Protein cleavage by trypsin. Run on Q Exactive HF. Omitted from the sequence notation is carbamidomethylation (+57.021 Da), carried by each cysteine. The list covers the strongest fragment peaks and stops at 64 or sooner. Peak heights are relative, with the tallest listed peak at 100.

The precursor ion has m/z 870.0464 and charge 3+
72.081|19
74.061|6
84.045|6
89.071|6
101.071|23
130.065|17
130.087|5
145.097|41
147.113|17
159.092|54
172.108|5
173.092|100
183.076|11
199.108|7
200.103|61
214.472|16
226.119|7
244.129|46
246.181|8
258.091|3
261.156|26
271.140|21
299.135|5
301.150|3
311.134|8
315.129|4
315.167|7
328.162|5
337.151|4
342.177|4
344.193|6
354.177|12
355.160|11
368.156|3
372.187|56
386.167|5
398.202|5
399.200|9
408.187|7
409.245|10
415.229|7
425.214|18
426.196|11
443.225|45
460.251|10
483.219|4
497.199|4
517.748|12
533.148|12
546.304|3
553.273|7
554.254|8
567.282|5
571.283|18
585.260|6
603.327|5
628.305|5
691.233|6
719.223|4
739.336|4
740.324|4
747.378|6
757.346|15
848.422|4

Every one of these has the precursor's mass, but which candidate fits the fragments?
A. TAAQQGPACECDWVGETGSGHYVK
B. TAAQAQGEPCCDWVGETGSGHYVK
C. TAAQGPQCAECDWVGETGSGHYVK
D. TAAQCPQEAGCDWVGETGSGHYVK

B; TAAQAQGEPCCDWVGETGSGHYVK.

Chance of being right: 99%
Fragment assignments: immonium V = 72.08; y1^2 = 74.06; immonium E-H2O = 84.05; immonium Q = 101.07; y1-NH3 = 130.09; a2 = 145.10; y1 = 147.11; immonium W = 159.09; int AQ-CO = 172.11; b2 = 173.09; int AQ = 200.10; b3-H2O = 226.12; b3 = 244.13; y2 = 246.18; int PC = 258.09; int AAQ = 271.14; int QGE = 315.13; int QAQ = 328.16; int AAQA = 342.18; a4 = 344.19; b4-H2O = 354.18; b4-NH3 = 355.16; b4 = 372.19; int AQGE = 386.17; int AQAQ = 399.20; y3 = 409.25; a5 = 415.23; b5-H2O = 425.21; b5-NH3 = 426.20; b5 = 443.23; y10^2 = 517.75; int PCCD = 533.15; y4 = 546.30; b6-H2O = 553.27; b6-NH3 = 554.25; y11^2 = 567.28; b6 = 571.28; y5 = 603.33; b7 = 628.31; int PCCDW = 719.22; b8-H2O = 739.34; b8-NH3 = 740.32; y7 = 747.38; b8 = 757.35; y8 = 848.42